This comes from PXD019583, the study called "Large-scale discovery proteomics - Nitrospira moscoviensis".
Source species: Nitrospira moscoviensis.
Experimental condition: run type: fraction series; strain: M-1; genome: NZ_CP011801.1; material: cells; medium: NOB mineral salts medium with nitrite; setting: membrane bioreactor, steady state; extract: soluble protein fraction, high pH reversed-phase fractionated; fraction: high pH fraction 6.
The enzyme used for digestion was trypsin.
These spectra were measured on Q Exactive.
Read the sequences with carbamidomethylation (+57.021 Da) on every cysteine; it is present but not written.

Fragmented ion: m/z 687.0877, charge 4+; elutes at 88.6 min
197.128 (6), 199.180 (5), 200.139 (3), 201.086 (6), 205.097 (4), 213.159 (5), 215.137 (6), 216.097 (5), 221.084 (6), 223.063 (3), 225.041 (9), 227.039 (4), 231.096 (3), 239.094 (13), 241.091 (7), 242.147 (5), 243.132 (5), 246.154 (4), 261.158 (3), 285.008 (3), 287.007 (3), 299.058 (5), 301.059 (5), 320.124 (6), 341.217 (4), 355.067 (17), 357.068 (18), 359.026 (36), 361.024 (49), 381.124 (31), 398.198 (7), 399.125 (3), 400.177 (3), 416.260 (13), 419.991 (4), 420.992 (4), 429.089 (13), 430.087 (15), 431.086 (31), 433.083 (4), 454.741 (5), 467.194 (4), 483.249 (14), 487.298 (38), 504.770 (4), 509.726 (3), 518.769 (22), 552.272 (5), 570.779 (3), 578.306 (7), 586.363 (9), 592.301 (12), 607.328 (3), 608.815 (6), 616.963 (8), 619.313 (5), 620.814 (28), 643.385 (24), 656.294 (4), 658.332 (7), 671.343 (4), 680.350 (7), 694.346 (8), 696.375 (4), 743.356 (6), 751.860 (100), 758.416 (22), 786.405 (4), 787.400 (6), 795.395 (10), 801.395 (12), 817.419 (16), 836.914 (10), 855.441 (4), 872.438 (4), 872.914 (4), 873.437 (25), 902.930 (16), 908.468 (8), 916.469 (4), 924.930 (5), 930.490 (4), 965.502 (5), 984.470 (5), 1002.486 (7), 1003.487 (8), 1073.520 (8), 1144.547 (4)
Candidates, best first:
1) RLLCDHLGAFGFDVAAEDN(deam)GVAGLAR, very strong, 99%
Elemental formula: C119H185N35O38S
Calculated monoisotopic mass: 2744.3340 Da
Precursor mass error: -4.5 ppm
Bond coverage: 19 of 25
Protein: Response regulatory domain-containing protein (NITMOv2_4041, A0A0K2GHK2)
Residues: 71-96
Organism: Nitrospira moscoviensis
Precursor neutral mass: 2744.322 Da
Ions assigned: 201.086 [internal AE], 205.097 [internal FG], 242.147 [internal LGA], 246.154 [y2], 320.124 [internal GFD], 341.217 [internal VAGL], 398.198 [b6^2], 416.260 [y4], 454.741 [b7^2], 467.194 [internal FGFD], 483.249 [b8^2], 487.298 [y5], 518.769 [b9^2], 586.363 [y6], 592.301 [b10^2], 620.814 [b11^2], 643.385 [y7], 658.332 [b5], 694.346 [b12^2], 743.356 [b13-NH3^2], 751.860 [b13^2], 758.416 [y8], 795.395 [b6], 801.395 [b14^2], 836.914 [b15^2], 872.438 [b16^2], 873.437 [y9], 908.468 [b7], 965.502 [b8], 984.470 [y10-H2O], 1002.486 [y10], 1003.487 [y10 isotope], 1073.520 [y11], 1144.547 [y12]